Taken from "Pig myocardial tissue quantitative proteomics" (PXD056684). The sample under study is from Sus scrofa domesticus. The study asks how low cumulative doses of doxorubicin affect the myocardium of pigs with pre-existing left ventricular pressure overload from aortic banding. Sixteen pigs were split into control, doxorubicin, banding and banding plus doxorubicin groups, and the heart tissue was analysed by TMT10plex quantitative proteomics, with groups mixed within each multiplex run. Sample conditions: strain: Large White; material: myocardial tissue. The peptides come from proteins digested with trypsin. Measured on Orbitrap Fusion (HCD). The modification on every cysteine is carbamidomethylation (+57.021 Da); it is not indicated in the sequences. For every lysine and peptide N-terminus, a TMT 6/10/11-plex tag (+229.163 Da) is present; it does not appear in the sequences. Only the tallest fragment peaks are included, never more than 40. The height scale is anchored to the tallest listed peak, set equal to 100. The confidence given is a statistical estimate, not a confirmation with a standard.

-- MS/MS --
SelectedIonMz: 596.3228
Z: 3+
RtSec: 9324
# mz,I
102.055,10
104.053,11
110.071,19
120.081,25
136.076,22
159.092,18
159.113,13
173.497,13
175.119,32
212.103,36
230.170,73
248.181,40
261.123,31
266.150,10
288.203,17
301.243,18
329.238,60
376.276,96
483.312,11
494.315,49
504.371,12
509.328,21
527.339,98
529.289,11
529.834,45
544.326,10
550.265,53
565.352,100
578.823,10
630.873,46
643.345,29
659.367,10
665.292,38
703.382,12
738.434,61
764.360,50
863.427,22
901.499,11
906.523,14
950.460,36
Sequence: none found